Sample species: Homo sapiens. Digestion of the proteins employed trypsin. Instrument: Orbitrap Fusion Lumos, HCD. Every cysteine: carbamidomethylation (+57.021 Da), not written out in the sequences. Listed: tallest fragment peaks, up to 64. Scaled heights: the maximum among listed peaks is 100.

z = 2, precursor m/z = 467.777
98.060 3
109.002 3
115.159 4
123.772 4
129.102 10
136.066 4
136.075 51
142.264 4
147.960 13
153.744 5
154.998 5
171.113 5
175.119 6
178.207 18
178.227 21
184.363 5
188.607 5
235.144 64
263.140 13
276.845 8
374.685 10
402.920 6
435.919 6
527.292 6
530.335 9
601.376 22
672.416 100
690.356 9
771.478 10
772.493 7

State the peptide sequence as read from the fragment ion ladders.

The uncharged mass of the precursor at m/z 467.777 (2+) is 933.539 Da.

y ladder as read from the C-terminus, with water plus a proton (19.018) as the base:
y1 175.119: +156.101 = R
y ion 530.335: +355.216 = a gap, not read here
y ion 601.376: +71.041 = A
y ion 672.416: +71.040 = A
y ion 771.478: +99.062 = V
Gap from the last y ion to MH+: 163.07 = Y

So far the sequence reads YVAA[gap 355.216]R, with masses in place of the unread parts.

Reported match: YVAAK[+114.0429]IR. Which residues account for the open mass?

K[+114.0429]I accounts for the 355.216 gap (calc. 355.222).
Total: 933.540 Da calculated, 933.539 Da from the precursor.

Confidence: confident, 99%
Identified fragments: 136.075: imm(Y) | 171.113: int VA | 175.119: y1+ | 235.144: a2+ | 263.140: b2+ | 530.335: y3+ | 601.376: y4+ | 672.416: y5+ | 771.478: y6+